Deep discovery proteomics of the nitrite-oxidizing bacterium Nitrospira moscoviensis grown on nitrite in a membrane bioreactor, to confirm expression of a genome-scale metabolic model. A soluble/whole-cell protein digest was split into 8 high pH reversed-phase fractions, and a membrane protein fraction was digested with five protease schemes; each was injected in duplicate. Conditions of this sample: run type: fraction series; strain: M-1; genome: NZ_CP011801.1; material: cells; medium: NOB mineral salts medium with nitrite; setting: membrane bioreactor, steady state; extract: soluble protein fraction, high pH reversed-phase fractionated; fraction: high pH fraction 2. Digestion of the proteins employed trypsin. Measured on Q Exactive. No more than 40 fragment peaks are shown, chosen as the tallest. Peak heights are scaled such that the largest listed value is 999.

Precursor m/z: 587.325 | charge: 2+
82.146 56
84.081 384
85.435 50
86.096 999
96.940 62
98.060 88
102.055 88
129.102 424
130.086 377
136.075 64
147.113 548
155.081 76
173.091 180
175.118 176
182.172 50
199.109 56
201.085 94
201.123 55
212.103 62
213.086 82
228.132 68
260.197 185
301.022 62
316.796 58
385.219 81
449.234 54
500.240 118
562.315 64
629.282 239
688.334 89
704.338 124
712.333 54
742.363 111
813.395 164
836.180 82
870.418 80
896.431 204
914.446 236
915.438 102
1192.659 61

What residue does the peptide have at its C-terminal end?
Lysine (K).

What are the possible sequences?
RLDDEIATIK, 99%

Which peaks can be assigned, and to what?
147.113 = y1 +K; 260.197 = y2 +I; 385.219 = b3 +RLD; 500.240 = b4 +D; 629.282 = b5 +E; 742.363 = b6 +I; 813.395 = b7 +A; 914.446 = b8 +T; 129.102 = y1-H2O; 130.086 = y1-NH3; 896.431 = b8-H2O; 155.081 = int. AT-H2O; 173.091 = int. AT; 84.081 = imm(K-NH3); 86.096 = imm(L/I); 102.055 = imm(E)

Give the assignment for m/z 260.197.
The m/z 260.197 peak is y2, meaning the last 2 residues (IK), charge 1+.

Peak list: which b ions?
b3, b4, b5, b6, b7 and b8.

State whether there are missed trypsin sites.
1; cleavage was missed after R1.

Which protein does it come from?
HTH HARE-type domain-containing protein (NITMOv2_0042, A0A0K2G697), residues 31 to 40.